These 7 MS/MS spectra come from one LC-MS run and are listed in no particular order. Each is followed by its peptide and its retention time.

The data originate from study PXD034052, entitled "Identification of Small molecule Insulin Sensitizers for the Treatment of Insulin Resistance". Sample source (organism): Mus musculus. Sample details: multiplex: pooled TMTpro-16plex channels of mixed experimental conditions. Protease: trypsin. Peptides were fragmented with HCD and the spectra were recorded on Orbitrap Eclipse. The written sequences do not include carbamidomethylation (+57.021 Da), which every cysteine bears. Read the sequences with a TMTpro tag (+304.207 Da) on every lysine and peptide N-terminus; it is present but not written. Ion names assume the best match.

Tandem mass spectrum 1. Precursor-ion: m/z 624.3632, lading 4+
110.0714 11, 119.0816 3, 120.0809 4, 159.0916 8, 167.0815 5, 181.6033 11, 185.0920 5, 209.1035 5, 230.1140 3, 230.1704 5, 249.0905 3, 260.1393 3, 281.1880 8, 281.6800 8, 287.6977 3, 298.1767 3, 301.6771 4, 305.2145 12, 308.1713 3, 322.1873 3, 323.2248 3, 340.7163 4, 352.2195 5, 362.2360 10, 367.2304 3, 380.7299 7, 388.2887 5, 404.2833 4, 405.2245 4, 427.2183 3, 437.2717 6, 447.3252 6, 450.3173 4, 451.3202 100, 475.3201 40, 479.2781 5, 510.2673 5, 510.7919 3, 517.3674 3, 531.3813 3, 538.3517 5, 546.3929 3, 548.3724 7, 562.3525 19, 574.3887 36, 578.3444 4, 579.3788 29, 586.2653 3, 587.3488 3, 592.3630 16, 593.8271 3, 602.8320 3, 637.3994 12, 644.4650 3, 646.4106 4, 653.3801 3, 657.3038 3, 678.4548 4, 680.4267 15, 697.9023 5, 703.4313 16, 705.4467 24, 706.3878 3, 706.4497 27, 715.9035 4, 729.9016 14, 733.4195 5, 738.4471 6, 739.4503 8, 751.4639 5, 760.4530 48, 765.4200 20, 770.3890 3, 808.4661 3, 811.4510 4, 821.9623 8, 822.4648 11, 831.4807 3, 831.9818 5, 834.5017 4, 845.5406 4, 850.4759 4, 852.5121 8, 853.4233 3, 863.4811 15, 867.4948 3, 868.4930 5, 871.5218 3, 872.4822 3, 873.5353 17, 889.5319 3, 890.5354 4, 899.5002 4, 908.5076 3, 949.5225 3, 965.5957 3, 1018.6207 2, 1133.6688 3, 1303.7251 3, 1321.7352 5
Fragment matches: {"451.3202": "y1 +K", "579.3788": "y2 +Q", "680.4267": "y3 +T", "340.7163": "y3(2+)", "751.4639": "y4 +A", "852.5121": "y5 +T", "965.5957": "y6 +I", "587.3488": "y8(2+) +HA", "811.4510": "y12(2+)", "362.2360": "b1 +G", "475.3201": "b2 +I", "574.3887": "b3 +V", "703.4313": "b4 +E", "760.4530": "b5 +G", "873.5353": "b6 +L", "1321.7352": "b10", "729.9016": "b11(2+) +H", "765.4200": "b12(2+) +A", "821.9623": "b13(2+) +I", "872.4822": "b14(2+) +T", "562.3525": "y2-NH3", "281.6800": "y2-NH3(2+)", "367.2304": "y4-H2O(2+)", "834.5017": "y5-H2O", "1018.6207": "y7-H2O", "578.3444": "y8-H2O(2+)", "1303.7251": "b10-H2O", "863.4811": "b14-H2O(2+)", "949.5225": "b16-H2O(2+)", "447.3252": "a2", "546.3929": "a3", "845.5406": "a6", "209.1035": "internal HA", "230.1140": "internal TQ", "249.0905": "internal M[Oxidation]T", "308.1713": "internal VHA", "322.1873": "internal HAI", "110.0714": "imm. H", "305.2145": "tag ion", "822.4648": "b13(2+) isotope"}
Assignment: GIVEGLM[Oxidation]TTVHAITATQK (0.99)
tR = 61.7 min

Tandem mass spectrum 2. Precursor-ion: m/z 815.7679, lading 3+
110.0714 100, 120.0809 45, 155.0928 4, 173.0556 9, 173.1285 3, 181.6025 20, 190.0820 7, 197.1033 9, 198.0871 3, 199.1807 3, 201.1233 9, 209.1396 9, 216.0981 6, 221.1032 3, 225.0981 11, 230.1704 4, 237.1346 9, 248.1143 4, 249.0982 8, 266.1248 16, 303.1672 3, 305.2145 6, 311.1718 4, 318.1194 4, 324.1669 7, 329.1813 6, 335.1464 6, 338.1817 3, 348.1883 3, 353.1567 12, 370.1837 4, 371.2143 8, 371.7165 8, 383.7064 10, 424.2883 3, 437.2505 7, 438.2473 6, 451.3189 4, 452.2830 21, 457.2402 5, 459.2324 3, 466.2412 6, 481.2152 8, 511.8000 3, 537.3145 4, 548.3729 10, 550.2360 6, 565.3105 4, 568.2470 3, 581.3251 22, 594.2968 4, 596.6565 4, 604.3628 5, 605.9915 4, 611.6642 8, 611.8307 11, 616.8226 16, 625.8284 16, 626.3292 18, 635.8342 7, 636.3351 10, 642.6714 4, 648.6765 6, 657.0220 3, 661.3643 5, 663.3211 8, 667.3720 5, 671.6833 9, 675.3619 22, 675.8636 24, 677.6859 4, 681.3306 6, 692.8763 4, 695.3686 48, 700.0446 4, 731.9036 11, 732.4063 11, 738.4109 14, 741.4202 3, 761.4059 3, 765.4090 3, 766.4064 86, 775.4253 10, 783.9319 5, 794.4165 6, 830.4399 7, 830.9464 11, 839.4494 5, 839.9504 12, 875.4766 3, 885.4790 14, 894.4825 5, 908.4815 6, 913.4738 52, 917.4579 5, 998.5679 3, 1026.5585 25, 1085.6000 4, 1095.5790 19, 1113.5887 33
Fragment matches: {"190.0820": "y2 +GN", "303.1672": "y3 +L", "452.2830": "b1 +F", "581.3251": "b2 +E", "695.3686": "b3 +N", "766.4064": "b4 +A", "913.4738": "b5 +F", "1026.5585": "b6 +L", "1113.5887": "b7 +S", "625.8284": "b8(2+) +H", "675.3619": "b9(2+) +V", "731.9036": "b10(2+) +I", "775.4253": "b11(2+) +S", "839.4494": "b12(2+) +Q", "173.0556": "y2-NH3", "1095.5790": "b7-H2O", "616.8226": "b8-H2O(2+)", "830.4399": "b12-H2O(2+)", "424.2883": "a1", "667.3720": "a3", "738.4109": "a4", "885.4790": "a5", "998.5679": "a6", "1085.6000": "a7", "173.1285": "internal LS-CO", "197.1033": "internal SH-CO", "198.0871": "internal SQ-H2O", "201.1233": "internal LS", "209.1396": "internal HV-CO", "216.0981": "internal SQ", "225.0981": "internal SH", "237.1346": "internal HV", "266.1248": "internal QH", "311.1718": "internal ISQ-H2O", "324.1669": "internal SHV", "329.1813": "internal ISQ", "335.1464": "internal SQH-H2O", "338.1817": "internal LSH", "353.1567": "internal SQH", "437.2505": "internal LSHV", "466.2412": "internal ISQH", "481.2152": "internal SQHQ", "110.0714": "imm. H", "120.0809": "imm. F", "305.2145": "tag ion", "626.3292": "b8(2+) isotope", "675.8636": "b9(2+) isotope", "732.4063": "b10(2+) isotope", "830.9464": "b12-H2O(2+) isotope"}
Assignment: FENAFLSHVISQHQSLLGN (0.99)
tR = 65.5 min

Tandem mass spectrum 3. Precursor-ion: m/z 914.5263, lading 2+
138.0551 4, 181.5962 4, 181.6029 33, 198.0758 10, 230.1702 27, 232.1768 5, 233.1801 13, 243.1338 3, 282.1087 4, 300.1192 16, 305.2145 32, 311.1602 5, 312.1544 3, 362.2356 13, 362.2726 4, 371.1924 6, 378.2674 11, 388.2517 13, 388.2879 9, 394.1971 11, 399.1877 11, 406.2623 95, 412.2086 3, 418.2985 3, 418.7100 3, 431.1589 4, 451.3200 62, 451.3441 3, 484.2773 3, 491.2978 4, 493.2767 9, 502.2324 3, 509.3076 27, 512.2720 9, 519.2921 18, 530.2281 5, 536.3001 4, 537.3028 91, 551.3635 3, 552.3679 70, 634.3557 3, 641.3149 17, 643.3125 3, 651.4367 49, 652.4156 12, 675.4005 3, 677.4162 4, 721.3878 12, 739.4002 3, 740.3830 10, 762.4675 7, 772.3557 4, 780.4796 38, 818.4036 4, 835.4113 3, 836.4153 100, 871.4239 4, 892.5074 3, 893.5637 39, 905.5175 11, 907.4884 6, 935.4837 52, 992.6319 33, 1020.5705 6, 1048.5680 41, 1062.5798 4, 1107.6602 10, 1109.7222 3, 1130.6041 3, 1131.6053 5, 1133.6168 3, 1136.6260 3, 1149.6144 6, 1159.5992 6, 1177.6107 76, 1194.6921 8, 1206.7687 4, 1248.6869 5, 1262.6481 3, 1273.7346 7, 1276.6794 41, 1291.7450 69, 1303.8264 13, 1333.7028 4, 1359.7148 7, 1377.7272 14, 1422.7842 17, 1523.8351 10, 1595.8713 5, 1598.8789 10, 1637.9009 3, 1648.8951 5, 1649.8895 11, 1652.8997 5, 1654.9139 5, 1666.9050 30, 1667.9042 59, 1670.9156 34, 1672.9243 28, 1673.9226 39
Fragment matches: {"451.3200": "y1 +K", "552.3679": "y2 +T", "651.4367": "y3 +V", "780.4796": "y4 +E", "893.5637": "y5 +L", "992.6319": "y6 +V", "1107.6602": "y7 +D", "1194.6921": "y8 +S", "1291.7450": "y9 +P", "1422.7842": "y10 +M", "406.2623": "b1 +T", "537.3028": "b2 +M", "634.3557": "b3 +P", "721.3878": "b4 +S", "836.4153": "b5 +D", "935.4837": "b6 +V", "1048.5680": "b7 +L", "1177.6107": "b8 +E", "1276.6794": "b9 +V", "1377.7272": "b10 +T", "762.4675": "y4-H2O", "1273.7346": "y9-H2O", "519.2921": "b2-H2O", "818.4036": "b5-H2O", "1159.5992": "b8-H2O", "1359.7148": "b10-H2O", "378.2674": "a1", "509.3076": "a2", "907.4884": "a6", "1020.5705": "a7", "1149.6144": "a8", "1248.6869": "a9", "905.5175": "parent-H2O(2+)", "243.1338": "internal LE", "282.1087": "internal PSD-H2O", "300.1192": "internal PSD", "399.1877": "internal PSDV", "431.1589": "internal MPSD", "512.2720": "internal PSDVL", "641.3149": "internal PSDVLE", "305.2145": "tag ion"}
Assignment: TMPSDVLEVTK (0.99)
tR = 40.0 min

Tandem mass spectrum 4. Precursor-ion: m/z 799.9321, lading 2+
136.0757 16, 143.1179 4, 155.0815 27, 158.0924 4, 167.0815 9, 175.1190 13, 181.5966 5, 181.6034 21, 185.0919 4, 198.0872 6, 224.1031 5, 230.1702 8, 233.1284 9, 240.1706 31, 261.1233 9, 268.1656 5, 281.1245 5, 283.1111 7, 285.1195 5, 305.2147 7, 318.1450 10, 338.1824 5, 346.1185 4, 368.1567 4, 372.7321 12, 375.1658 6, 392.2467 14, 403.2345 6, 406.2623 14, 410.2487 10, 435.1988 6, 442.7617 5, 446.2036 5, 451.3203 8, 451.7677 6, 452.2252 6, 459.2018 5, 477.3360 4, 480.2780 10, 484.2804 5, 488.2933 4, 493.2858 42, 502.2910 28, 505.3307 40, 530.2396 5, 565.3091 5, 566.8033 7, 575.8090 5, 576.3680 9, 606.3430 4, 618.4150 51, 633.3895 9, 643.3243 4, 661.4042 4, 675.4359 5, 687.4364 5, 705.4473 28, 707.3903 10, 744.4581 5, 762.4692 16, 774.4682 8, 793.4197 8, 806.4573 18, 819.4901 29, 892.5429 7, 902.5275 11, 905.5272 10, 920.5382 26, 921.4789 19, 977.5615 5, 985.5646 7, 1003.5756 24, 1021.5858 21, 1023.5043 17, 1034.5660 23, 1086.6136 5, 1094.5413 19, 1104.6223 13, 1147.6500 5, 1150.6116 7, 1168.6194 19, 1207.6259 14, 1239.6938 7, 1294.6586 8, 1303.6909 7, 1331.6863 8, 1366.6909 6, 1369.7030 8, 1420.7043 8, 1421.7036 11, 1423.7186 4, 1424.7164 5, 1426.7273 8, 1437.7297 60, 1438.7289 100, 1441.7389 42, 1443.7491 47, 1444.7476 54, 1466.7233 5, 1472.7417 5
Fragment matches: {"175.1190": "y1 +R", "338.1824": "y2 +Y", "452.2252": "y3 +N", "565.3091": "y4 +I", "806.4573": "y6 +QI", "1023.5043": "y8 +GC", "1094.5413": "y9 +A", "1207.6259": "y10 +L", "392.2467": "b1 +S", "505.3307": "b2 +L", "576.3680": "b3 +A", "633.3895": "b4 +G", "793.4197": "b5 +C", "921.4789": "b6 +Q", "1034.5660": "b7 +I", "1147.6500": "b8 +I", "158.0924": "y1-NH3", "435.1988": "y3-NH3", "477.3360": "a2", "136.0757": "imm. Y", "305.2147": "tag ion"}
Assignment: SLAGCQIINYR (0.90)
tR = 23.1 min

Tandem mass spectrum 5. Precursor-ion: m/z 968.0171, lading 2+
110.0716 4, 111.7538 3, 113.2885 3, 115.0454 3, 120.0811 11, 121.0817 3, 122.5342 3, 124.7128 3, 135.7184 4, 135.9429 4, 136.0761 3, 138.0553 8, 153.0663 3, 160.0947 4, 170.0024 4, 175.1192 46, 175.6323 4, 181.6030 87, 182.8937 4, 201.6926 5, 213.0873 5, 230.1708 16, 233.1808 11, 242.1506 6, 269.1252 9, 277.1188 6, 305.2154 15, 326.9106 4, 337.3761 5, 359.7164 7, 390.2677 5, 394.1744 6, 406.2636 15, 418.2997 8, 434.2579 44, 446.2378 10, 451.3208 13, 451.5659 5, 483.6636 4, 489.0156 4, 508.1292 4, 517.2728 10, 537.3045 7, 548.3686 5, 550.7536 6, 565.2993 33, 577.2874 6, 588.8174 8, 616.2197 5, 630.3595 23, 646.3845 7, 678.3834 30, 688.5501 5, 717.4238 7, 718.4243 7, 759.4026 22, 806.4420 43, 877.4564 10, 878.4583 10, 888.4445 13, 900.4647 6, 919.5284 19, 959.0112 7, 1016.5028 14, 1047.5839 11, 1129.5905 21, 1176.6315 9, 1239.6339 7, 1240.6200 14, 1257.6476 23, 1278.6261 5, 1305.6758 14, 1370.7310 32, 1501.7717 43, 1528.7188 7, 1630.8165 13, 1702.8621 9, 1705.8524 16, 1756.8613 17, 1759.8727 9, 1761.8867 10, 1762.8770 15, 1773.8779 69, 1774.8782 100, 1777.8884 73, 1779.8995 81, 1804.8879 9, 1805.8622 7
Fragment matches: {"175.1192": "y1 +R", "446.2378": "y4 +AAE", "517.2728": "y5 +A", "630.3595": "y6 +L", "759.4026": "y7 +E", "888.4445": "y8 +E", "1016.5028": "y9 +Q", "1129.5905": "y10 +L", "1257.6476": "y11 +Q", "1370.7310": "y12 +I", "1501.7717": "y13 +M", "434.2579": "b1 +E", "565.2993": "b2 +M", "678.3834": "b3 +I", "806.4420": "b4 +Q", "919.5284": "b5 +L", "1047.5839": "b6 +Q", "1176.6315": "b7 +E", "1305.6758": "b8 +E", "1239.6339": "y11-H2O", "1240.6200": "y11-NH3", "406.2636": "a1", "537.3045": "a2", "959.0112": "parent-H2O(2+)", "305.2154": "tag ion"}
Assignment: EMIQLQEELAAAER (0.99)
tR = 53.2 min

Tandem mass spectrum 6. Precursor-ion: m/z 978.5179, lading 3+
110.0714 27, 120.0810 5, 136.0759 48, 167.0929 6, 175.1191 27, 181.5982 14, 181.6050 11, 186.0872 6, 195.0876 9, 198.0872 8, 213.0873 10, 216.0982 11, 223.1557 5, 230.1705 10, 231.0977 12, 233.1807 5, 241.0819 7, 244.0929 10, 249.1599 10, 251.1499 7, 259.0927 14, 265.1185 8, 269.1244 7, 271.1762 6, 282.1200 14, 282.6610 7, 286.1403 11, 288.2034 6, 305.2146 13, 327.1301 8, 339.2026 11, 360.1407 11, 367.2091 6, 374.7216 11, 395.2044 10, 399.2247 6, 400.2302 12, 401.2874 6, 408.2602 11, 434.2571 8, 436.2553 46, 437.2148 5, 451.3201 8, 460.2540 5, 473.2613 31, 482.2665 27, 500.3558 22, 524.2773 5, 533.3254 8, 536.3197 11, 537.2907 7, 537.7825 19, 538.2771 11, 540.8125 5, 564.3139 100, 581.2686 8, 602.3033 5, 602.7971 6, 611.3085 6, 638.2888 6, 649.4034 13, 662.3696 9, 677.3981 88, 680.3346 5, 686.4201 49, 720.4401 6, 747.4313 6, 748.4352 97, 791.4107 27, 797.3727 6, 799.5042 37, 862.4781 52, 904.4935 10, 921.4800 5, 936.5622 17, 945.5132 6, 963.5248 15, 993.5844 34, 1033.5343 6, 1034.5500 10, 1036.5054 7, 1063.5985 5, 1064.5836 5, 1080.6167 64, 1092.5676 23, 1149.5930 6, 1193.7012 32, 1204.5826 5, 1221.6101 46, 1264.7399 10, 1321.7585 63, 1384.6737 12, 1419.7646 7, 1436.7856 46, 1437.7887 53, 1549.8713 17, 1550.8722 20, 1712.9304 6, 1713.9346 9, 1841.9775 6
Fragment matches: {"175.1191": "y1 +R", "288.2034": "y2 +I", "401.2874": "y3 +L", "500.3558": "y4 +V", "686.4201": "y6 +GE", "799.5042": "y7 +L", "936.5622": "y8 +H", "993.5844": "y9 +G", "1080.6167": "y10 +S", "540.8125": "y10(2+)", "1193.7012": "y11 +L", "1264.7399": "y12 +A", "1321.7585": "y13 +G", "1436.7856": "y14 +D", "1549.8713": "y15 +I", "1712.9304": "y16 +Y", "1841.9775": "y17 +E", "436.2553": "b1 +M", "564.3139": "b2 +Q", "677.3981": "b3 +L", "748.4352": "b4 +A", "862.4781": "b5 +N", "963.5248": "b6 +T", "1092.5676": "b7 +E", "1221.6101": "b8 +E", "1384.6737": "b9 +Y", "271.1762": "y2-NH3", "1063.5985": "y10-NH3", "1419.7646": "y14-NH3", "945.5132": "b6-H2O", "1204.5826": "b8-NH3", "408.2602": "a1", "536.3197": "a2", "649.4034": "a3", "720.4401": "a4", "167.0929": "internal GH-CO", "186.0872": "internal AN", "195.0876": "internal GH", "198.0872": "internal NT-H2O", "213.0873": "internal TE-H2O", "216.0982": "internal NT", "223.1557": "internal HL-CO", "231.0977": "internal TE", "241.0819": "internal EE-H2O", "244.0929": "internal DGA", "251.1499": "internal HL", "259.0927": "internal EE", "282.1200": "internal SGH", "286.1403": "internal IDG", "360.1407": "internal TEE", "395.2044": "internal LSGH", "399.2247": "internal LGEV", "437.2148": "internal HLGE", "110.0714": "imm. H", "136.0759": "imm. Y", "305.2146": "tag ion", "1437.7887": "y14 isotope", "1550.8722": "y15 isotope", "1713.9346": "y16 isotope"}
Assignment: MQLANTEEYIDGALSGHLGEVLIR (0.99)
tR = 84.2 min

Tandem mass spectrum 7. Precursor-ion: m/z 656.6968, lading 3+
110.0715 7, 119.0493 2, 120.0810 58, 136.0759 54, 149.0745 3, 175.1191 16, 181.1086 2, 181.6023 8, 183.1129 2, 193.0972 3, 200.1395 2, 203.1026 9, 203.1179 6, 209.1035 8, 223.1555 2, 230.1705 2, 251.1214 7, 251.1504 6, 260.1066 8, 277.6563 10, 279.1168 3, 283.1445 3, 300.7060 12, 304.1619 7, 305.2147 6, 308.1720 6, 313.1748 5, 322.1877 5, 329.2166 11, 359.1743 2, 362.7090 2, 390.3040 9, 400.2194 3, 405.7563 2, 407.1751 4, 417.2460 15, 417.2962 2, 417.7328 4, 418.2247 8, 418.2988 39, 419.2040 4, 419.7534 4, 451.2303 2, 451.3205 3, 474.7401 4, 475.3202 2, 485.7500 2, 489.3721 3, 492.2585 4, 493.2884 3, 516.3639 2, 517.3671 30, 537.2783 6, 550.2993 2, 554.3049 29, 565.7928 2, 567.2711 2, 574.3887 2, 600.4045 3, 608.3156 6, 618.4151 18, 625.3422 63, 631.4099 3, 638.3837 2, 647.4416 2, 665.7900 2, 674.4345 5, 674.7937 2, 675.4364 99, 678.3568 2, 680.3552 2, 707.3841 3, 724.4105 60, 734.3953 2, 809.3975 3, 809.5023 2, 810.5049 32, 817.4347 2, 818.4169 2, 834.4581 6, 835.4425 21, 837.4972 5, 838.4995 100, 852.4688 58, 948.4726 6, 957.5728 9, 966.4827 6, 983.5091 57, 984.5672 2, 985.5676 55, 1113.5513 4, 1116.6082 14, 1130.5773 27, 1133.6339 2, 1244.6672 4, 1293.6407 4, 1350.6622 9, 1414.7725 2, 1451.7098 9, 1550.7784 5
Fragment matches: {"175.1191": "y1 +R", "304.1619": "y2 +E", "417.2460": "y3 +L", "554.3049": "y4 +H", "277.6563": "y4(2+)", "625.3422": "y5 +A", "313.1748": "y5(2+)", "724.4105": "y6 +V", "362.7090": "y6(2+)", "852.4688": "y7 +Q", "983.5091": "y8 +M", "492.2585": "y8(2+)", "1130.5773": "y9 +F", "565.7928": "y9(2+)", "1293.6407": "y10 +Y", "1350.6622": "y11 +G", "1451.7098": "y12 +T", "1550.7784": "y13 +V", "418.2988": "b1 +L", "517.3671": "b2 +V", "618.4151": "b3 +T", "675.4364": "b4 +G", "838.4995": "b5 +Y", "985.5676": "b6 +F", "1116.6082": "b7 +M", "1244.6672": "b8 +Q", "1414.7725": "b10 +VA", "400.2194": "y3-NH3", "537.2783": "y4-NH3", "608.3156": "y5-NH3", "707.3841": "y6-NH3", "834.4581": "y7-H2O", "835.4425": "y7-NH3", "417.7328": "y7-H2O(2+)", "418.2247": "y7-NH3(2+)", "966.4827": "y8-NH3", "1113.5513": "y9-NH3", "600.4045": "b3-H2O", "390.3040": "a1", "489.3721": "a2", "647.4416": "a4", "810.5049": "a5", "957.5728": "a6", "181.1086": "internal AH-CO", "209.1035": "internal AH", "223.1555": "internal HL-CO", "251.1214": "internal FM-CO", "251.1504": "internal HL", "260.1066": "internal MQ", "279.1168": "internal FM", "308.1720": "internal VAH", "322.1877": "internal AHL", "359.1743": "internal MQV", "407.1751": "internal FMQ", "451.2303": "internal AHLE", "110.0715": "imm. H", "120.0810": "imm. F", "136.0759": "imm. Y", "305.2147": "tag ion"}
Assignment: LVTGYFMQVAHLER (0.99)
tR = 61.4 min